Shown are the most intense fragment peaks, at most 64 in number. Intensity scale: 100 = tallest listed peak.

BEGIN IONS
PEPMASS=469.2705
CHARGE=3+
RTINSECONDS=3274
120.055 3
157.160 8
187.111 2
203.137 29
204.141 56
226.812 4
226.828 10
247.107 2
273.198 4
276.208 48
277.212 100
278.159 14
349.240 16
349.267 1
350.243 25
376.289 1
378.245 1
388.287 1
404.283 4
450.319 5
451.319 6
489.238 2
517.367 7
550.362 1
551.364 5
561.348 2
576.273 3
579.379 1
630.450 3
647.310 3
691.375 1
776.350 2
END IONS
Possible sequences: {"[TMTpro]-VLIEASGQER": "good, 90%"}
Elemental formula: C54[13C]7H105N15[15N]2O20
Theoretical neutral mass: 1404.7897 Da
Precursor mass error: -0.0 ppm
Intensity explained: 7%
Protein: BLUF domain-containing protein (Bd0763, Q6MPS8)
Species: Bdellovibrio bacteriovorus
Neutral mass: 1404.790 Da
Residues the ladder does not order: G7-R10
What each peak is:
mz,ion
489.238,y4
576.273,y5
647.310,y6
776.350,y7
404.283,b1
517.367,b2
630.450,b3
376.289,a1

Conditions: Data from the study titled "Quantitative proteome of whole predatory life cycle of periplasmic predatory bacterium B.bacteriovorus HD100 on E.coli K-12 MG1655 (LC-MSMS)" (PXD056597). The sample derives from Bdellovibrio bacteriovorus HD100. Sample details: strain: HD100 and K-12 MG1655; material: cell pellet; genotype: wild type; medium: Ca/HEPES buffer. The protease here was trypsin. Tandem mass spectra were obtained on Orbitrap Fusion Lumos.